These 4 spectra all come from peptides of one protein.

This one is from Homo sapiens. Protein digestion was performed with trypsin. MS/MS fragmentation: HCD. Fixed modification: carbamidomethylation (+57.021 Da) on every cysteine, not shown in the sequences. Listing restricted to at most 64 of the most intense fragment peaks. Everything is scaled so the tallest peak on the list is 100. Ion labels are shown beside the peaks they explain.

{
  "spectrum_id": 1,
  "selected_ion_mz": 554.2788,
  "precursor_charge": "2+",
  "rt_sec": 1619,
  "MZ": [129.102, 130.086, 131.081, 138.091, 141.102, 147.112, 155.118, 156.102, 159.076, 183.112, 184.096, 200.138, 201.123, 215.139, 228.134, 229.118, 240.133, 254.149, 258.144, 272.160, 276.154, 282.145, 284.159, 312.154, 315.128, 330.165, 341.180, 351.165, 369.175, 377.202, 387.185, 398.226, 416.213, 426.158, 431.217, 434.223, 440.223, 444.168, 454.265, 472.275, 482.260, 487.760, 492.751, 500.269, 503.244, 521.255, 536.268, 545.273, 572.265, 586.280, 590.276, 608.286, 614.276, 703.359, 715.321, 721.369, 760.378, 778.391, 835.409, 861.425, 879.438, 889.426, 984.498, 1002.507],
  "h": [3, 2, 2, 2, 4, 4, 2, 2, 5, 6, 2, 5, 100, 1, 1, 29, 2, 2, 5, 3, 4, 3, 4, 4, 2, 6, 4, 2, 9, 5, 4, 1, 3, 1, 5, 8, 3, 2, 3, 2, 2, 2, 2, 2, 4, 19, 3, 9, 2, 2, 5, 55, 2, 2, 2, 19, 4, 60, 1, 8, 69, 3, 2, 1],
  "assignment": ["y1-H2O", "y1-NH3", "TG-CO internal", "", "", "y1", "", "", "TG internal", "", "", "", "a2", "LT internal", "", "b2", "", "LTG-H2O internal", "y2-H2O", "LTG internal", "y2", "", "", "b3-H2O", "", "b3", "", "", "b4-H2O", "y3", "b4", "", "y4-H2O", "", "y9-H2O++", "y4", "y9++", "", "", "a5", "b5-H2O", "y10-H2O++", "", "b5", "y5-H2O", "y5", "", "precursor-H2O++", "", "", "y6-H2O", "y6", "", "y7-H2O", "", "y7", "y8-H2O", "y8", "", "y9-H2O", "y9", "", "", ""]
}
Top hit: N[Deamidated]LTGLSSGTEK
Confidence in the match: firm

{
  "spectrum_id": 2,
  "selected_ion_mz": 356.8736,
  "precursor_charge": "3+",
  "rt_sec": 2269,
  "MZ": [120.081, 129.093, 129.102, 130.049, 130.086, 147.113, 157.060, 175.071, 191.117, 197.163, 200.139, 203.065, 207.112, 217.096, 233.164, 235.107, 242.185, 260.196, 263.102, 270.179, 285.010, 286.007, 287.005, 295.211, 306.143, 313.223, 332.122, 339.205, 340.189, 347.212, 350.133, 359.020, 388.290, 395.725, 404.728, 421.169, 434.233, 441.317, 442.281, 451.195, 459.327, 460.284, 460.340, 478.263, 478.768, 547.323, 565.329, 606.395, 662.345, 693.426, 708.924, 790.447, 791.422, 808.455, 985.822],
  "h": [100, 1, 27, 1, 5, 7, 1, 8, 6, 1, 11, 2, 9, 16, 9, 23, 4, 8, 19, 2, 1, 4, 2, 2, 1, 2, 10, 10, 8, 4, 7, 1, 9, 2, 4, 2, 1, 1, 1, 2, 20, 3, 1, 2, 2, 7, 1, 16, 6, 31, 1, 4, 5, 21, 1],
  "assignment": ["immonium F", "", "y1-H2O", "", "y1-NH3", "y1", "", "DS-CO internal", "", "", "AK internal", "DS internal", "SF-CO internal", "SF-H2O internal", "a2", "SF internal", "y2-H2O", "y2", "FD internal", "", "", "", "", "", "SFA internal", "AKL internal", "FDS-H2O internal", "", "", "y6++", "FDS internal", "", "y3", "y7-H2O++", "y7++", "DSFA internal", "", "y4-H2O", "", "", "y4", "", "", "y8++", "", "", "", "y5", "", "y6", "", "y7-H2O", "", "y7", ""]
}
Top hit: IFDSFAKLK
Confidence in the match: firm

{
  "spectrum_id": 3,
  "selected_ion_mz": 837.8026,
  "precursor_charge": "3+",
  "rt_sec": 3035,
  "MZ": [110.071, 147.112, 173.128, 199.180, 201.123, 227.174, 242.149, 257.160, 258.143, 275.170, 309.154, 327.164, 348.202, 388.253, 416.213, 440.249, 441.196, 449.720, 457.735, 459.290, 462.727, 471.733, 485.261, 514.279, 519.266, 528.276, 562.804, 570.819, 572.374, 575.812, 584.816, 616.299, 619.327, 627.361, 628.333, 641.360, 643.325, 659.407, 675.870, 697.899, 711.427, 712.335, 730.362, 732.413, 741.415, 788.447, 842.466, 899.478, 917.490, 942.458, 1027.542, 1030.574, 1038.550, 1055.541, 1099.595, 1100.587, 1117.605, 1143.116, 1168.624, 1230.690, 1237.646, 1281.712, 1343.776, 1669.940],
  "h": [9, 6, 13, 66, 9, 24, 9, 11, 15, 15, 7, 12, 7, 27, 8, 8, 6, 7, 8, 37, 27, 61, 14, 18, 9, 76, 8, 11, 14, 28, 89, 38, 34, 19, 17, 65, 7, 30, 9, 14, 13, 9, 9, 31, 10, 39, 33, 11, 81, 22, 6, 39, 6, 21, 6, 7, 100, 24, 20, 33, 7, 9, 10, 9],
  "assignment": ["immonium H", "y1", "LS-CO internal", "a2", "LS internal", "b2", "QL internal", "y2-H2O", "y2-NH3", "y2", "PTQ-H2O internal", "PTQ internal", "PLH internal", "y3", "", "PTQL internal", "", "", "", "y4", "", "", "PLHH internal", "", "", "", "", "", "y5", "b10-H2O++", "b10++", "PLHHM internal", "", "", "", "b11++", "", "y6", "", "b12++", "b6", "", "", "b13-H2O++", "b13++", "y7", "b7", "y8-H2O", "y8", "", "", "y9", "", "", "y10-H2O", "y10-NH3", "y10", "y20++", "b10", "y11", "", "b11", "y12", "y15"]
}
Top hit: LLPLHHMPTQLLSIEESLALQK
Confidence in the match: firm

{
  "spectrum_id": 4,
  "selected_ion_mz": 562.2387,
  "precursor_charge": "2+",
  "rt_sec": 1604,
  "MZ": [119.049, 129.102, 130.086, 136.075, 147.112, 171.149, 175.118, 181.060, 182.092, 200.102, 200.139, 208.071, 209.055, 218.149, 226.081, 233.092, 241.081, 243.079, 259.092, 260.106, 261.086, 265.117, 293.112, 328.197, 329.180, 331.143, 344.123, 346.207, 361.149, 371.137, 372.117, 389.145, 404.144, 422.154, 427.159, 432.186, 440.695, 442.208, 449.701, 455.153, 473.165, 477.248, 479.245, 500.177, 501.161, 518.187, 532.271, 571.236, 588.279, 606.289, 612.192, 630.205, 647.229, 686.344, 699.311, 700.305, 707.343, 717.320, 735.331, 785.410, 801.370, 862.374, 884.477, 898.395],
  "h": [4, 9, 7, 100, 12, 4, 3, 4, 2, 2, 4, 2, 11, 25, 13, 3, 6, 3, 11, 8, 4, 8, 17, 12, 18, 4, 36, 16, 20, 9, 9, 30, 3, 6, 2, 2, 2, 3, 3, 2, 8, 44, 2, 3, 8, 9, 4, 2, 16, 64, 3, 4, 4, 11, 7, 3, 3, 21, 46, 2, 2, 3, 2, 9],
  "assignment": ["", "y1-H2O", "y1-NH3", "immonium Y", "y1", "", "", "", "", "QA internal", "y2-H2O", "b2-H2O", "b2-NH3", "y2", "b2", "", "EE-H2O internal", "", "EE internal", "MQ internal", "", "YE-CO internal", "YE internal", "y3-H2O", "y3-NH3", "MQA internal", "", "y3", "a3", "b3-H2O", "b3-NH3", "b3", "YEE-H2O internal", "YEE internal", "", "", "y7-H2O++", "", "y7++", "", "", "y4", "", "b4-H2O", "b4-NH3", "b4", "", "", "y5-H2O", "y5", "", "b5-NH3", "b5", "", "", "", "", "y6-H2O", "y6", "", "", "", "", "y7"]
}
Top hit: [Gln->pyro-Glu]-QNYEEMQAK
Confidence in the match: firm

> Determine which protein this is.
DNA-directed RNA polymerase II subunit GRINL1A (POLR2M, P0CAP2).

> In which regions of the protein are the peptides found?
IFDSFAKLK (51-59), NLTGLSSGTEK (217-227), LLPLHHMPTQLLSIEESLALQK (293-314), QNYEEMQAK (318-326).

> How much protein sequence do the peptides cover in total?
Out of 368 residues, 51; that is 14%.